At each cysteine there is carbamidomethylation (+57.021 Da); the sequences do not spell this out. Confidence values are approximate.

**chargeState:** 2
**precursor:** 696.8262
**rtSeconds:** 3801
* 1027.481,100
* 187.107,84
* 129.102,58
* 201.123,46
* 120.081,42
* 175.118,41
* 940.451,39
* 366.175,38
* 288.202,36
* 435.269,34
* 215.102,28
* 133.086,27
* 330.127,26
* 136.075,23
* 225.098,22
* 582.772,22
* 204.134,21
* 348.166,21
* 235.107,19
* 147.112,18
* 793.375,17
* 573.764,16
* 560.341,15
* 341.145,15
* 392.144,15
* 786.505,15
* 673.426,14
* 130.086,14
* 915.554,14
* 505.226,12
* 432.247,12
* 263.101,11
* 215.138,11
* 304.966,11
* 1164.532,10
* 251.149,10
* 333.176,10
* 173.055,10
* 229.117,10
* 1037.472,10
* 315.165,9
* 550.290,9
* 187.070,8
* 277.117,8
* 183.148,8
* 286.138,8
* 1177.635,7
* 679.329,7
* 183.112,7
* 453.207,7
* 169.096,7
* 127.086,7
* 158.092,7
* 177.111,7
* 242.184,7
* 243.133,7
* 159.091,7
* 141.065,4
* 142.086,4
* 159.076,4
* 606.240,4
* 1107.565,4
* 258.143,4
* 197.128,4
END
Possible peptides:
* DLHSFNEDFLR, probability 99%
Molecular formula: C62H89N17O20 | Theoretical neutral mass: 1391.6470 Da | Precursor error: -6.6 ppm | From protein: N-alpha-acetyltransferase 16, NatA auxiliary subunit (Naa16, Q9DBB4) | Position in protein: 745-755 | Protein's organism: Mus musculus | Measured neutral mass: 1391.638 Da
What each peak is:
mz,ion
175.12,y1
288.20,y2
435.27,y3
550.29,y4
793.38,y6
940.45,y7
1027.48,y8
1164.53,y9
582.77,y9 2+
229.12,b2
366.18,b3
453.21,b4
158.09,y1-NH3
573.76,y9-H2O 2+
348.17,b3-H2O
201.12,a2
225.10,internal-HS
235.11,internal-SF
251.15,internal-LH
263.10,internal-DF
392.14,internal-EDF
505.23,internal-EDFL
120.08,Imm-F
Probably co-isolated: DVDFELIKVEGK (2+, m/z 696.37): y1 147.11, y2 204.13, b2 215.10, b3 330.13, y3 333.18, y5 560.34, b5 606.24, y6 673.43, y7 786.51, y10 1177.64

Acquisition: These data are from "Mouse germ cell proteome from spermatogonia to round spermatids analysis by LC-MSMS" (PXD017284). The sample analysed here came from Mus musculus. Conditions of this sample: material: male germ cells; fraction: fraction 1. Protease for the digest: trypsin. Instrument used: Q Exactive HF. Fragmentation used: HCD.